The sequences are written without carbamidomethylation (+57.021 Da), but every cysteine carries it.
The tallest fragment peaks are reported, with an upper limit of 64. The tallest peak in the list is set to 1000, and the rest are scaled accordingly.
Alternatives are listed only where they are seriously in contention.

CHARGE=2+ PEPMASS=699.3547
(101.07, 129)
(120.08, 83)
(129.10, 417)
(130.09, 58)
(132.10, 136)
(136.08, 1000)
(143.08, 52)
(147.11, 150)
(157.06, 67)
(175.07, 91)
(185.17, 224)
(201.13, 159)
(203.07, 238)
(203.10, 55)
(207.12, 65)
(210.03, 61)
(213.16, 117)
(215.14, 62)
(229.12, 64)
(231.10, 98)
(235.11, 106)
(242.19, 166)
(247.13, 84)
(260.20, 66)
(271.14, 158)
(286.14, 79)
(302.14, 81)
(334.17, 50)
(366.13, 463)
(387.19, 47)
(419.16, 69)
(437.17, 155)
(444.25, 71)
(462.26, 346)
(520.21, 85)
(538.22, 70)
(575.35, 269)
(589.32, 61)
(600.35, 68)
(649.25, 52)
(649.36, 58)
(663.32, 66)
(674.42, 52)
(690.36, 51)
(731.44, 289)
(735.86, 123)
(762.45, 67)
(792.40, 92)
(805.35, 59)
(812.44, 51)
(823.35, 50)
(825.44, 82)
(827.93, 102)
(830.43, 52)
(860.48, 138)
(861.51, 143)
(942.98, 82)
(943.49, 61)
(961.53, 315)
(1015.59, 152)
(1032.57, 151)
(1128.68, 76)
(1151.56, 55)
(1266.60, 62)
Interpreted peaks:
ion	m/z
y1 +I	132.10
y2 +D	247.13
y3 +S	334.17
y4 +K	462.26
y5 +L	575.35
y6 +V	674.42
y7 +G	731.44
y8 +E	860.48
y9 +T	961.53
y10 +A	1032.57
b2 +SD	203.07
b3 +Y	366.13
b5 +AT	538.22
b8 +EGV	823.35
b12	1266.60
y2-18	229.12
y4-18	444.25
y11-18^2+	589.32
b4-18	419.16
b5-18	520.21
b6-18	649.25
b8-18	805.35
a2	175.07
internal-VL-28	185.17
internal-TE-28	203.10
internal-YA-28	207.12
internal-VL	213.16
internal-TE	231.10
internal-YA	235.11
internal-LK	242.19
internal-EGV	286.14
internal-ATE	302.14
internal-TEGV	387.19
imm Y	136.08
Peptide matches:
- SDYATEGVLKSDI (almost certain, 99%)
Theoretical neutral mass: 1396.6722 Da
Share of listed intensity explained: 64%
Bonds covered: 11 of 12
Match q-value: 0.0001
From protein: Tautomerase (ywhB, A0A1D2KNE5)
Protein's organism: Brochothrix thermosphacta
Observed mass: 1396.695 Da
Stretches of unproven order: S1-D2

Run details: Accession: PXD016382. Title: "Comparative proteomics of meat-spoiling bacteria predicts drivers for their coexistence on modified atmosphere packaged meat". Recorded for this sample: material: bacterial cells; medium: meat simulation medium; time: exponential growth phase. Digestion: trypsin. Spectra from Q Exactive HF-X, fragmentation method HCD.